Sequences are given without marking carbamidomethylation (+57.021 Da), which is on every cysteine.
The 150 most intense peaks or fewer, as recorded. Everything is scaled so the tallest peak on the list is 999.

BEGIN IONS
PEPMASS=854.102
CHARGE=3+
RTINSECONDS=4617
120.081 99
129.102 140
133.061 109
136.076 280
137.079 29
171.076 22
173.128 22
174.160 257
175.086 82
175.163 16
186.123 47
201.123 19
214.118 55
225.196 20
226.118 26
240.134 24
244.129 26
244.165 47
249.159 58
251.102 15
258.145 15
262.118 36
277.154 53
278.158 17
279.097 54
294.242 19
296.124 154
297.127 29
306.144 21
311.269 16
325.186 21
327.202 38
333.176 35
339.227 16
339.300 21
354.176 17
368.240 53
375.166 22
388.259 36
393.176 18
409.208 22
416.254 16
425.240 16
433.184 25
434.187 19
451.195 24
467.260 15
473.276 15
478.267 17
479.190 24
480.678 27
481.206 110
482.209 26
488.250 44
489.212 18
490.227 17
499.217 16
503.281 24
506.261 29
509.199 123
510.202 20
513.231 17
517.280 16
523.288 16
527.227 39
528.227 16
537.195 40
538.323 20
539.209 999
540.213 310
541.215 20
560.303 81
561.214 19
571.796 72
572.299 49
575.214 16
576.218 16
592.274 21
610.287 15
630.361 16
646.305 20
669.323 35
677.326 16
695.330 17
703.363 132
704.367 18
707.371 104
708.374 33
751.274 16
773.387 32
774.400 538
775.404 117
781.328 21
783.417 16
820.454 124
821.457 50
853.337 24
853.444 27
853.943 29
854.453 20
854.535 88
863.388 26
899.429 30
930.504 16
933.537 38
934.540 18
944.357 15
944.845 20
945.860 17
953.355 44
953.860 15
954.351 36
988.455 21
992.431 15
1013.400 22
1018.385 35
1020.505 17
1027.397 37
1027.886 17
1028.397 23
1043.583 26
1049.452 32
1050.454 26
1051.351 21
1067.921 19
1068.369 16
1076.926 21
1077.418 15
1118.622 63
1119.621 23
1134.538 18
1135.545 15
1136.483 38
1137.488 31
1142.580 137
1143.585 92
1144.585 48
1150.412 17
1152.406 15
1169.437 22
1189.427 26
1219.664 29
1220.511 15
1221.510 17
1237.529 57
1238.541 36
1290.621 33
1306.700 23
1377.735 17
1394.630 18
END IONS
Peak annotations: {"120.081": "F immonium", "136.076": "Y immonium", "137.079": "Y immonium isotope", "201.123": "y2-NH3", "306.144": "b3", "333.176": "y3", "375.166": "b4-H2O", "393.176": "b4", "478.267": "a5", "488.250": "b5-H2O", "503.281": "y5", "506.261": "b5", "560.303": "y6", "669.323": "b6", "707.371": "y7", "708.374": "y7 isotope", "820.454": "y8", "821.457": "y8 isotope", "933.537": "y9", "934.540": "y9 isotope", "1043.583": "y10-H2O", "1118.622": "y11", "1119.621": "y11 isotope", "1219.664": "y12", "1306.700": "y13", "1377.735": "y14"}
ID: AAYSLYLNSAEASTGQIIFGGIDKA [0.99]
Bond coverage: 14 of 24; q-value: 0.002; Taxon: Candida albicans; Precursor neutral mass: 2559.284 Da

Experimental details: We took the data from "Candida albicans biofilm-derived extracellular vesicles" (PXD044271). Species of origin: Candida albicans. Proteomic identification of proteins carried by extracellular vesicles isolated from 48-h biofilms of Candida albicans, used to study the vesicles' roles in caspofungin tolerance, biofilm detachment and proteolytic activity. The deposited run covers vesicles from strain SC5314. Recorded for this sample: strain: SC5314; material: biofilm-derived extracellular vesicles; medium: RPMI 1640 with HEPES; time: 48 h biofilm growth. Digest: trypsin. Instrument of acquisition: Q Exactive HF.